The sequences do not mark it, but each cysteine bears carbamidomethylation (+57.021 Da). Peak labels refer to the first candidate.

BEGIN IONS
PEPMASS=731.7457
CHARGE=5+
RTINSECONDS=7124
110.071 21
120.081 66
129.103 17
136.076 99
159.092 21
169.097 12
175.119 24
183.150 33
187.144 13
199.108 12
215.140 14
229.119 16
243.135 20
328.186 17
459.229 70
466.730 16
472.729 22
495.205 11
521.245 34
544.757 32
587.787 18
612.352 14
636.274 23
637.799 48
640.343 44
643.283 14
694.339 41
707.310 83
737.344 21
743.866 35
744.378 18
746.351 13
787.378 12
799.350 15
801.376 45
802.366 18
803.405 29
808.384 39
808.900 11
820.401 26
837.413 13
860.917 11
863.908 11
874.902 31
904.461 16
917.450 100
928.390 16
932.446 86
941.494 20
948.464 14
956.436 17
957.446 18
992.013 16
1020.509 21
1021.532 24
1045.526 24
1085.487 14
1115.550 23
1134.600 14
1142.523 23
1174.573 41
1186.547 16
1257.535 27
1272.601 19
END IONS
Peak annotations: none
First choice: unidentified
Neutral mass: 3653.692 Da

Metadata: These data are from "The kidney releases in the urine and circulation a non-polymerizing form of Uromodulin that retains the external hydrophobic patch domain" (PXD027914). The sample was prepared from Homo sapiens. Experimental condition: material: urine; method: Orbitrap Exploris 480, FAIMS 3 compensation voltages, 180 min gradient. The digestion used trypsin. Spectra were acquired by HCD fragmentation.